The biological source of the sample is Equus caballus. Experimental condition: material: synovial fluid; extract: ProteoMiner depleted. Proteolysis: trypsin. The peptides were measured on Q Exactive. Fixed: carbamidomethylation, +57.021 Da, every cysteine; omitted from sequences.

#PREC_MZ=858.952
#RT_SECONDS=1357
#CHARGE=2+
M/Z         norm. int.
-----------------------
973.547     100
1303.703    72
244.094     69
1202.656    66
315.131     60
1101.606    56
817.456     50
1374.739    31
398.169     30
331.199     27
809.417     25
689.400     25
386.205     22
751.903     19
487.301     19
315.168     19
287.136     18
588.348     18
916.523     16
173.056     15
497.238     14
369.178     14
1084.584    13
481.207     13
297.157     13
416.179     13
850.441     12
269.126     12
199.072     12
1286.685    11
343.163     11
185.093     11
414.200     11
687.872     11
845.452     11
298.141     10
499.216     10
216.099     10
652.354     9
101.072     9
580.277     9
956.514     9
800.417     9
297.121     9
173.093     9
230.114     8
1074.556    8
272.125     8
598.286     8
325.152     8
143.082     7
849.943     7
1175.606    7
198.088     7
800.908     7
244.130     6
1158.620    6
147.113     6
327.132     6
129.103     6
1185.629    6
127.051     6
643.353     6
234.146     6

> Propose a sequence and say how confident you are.
1. VN[+0.9840]GAATTQGVQTTRPSK (99%)

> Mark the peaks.
mz,ion
973.547,y9
1303.703,y12
244.094,int N[+0.9840]GA
1202.656,y11
315.131,int N[+0.9840]GAA
1101.606,y10
817.456,y7
1374.739,y13
331.199,y3
809.417,y16 2+
689.400,y6
386.205,a5
751.903,y15 2+
487.301,y4
315.168,a4
287.136,int TQG
588.348,y5
916.523,y8
173.056,int N[+0.9840]G
497.238,b6-H2O
1084.584,y10-NH3
850.441,prec-NH3 2+
269.126,int TQG-H2O
1286.685,y12-NH3
343.163,b4
185.093,int PS
414.200,b5
687.872,y13 2+
652.354,y12 2+
101.072,imm(Q)
956.514,y9-NH3
173.093,int AT
230.114,int TQ
272.125,b3
598.286,b7-H2O
325.152,b4-H2O
143.082,int AA
849.943,prec-H2O 2+
800.908,y16-NH3 2+
244.130,a3
147.113,y1
129.103,y1-H2O
1185.629,y11-NH3
643.353,y12-H2O 2+
234.146,y2

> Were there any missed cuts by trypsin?
No site was missed.